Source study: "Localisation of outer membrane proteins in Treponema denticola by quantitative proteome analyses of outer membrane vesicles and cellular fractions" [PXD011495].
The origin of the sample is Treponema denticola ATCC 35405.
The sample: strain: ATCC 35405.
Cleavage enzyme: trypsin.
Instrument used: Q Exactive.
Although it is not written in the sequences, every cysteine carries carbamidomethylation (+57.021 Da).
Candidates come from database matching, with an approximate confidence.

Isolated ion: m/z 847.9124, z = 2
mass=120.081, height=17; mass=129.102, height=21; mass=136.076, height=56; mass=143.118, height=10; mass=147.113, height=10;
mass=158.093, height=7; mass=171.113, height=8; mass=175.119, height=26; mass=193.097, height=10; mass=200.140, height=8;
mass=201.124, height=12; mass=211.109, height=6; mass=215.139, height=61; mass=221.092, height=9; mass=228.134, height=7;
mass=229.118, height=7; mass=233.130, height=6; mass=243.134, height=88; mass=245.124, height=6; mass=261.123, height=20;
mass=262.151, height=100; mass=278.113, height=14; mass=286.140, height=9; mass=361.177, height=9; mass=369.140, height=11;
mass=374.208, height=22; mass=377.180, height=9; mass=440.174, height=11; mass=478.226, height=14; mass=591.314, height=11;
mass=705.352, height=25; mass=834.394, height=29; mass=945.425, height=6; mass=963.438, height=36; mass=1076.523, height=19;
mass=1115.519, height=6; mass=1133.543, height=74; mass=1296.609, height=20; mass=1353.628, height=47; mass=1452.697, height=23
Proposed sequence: IEVGYGLEENLTDSR
Confidence: high
Error: -3.3 ppm | Explained intensity: 85% | Backbone bonds with an ion: 13 of 14 | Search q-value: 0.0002 | Order taken from the database: I1-E2
Assignments: 136.076 immonium Y | 143.118 int. GL-CO | 158.093 y1-NH3 | 171.113 int. GL | 175.119 y1 | 193.097 int. GY-CO | 200.140 int. NL-CO | 201.124 int. EV-CO | 211.109 int. EV-H2O | 215.139 a2 | 221.092 int. GY | 228.134 int. NL | 229.118 int. EV | 243.134 b2 | 245.124 y2-NH3 | 262.151 y2 | 278.113 int. GYG | 286.140 int. EVG | 377.180 y3 | 478.226 y4 | 591.314 y5 | 705.352 y6 | 834.394 y7 | 945.425 y8-H2O | 963.438 y8 | 1076.523 y9 | 1133.543 y10 | 1296.609 y11 | 1353.628 y12 | 1452.697 y13